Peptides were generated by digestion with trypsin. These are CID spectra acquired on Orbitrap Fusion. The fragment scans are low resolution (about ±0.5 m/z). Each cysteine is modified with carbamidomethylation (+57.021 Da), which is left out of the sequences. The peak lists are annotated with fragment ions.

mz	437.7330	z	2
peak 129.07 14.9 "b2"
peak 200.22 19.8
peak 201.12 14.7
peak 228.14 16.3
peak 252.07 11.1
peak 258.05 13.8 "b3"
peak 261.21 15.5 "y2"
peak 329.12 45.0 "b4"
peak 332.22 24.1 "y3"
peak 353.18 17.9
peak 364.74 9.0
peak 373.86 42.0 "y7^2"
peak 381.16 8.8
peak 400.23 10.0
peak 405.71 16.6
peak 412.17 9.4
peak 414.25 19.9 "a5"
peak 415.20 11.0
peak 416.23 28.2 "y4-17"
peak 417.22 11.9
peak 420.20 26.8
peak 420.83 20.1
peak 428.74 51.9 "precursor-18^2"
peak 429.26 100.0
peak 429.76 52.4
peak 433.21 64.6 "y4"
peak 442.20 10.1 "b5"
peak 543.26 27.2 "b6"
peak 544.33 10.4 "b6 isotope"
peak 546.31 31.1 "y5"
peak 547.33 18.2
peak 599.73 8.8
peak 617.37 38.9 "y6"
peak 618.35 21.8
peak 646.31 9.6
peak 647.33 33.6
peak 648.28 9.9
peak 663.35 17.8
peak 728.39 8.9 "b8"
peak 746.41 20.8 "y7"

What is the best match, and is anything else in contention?
  GAEALTANK (prob. 99%)

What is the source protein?
Uncharacterized protein (AB1Y20_019799, A0AB34JVG9), residues 171 to 179.

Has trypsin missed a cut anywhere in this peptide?
None were missed.

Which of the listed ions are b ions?
b2, b3, b4, b5, b6 and b8.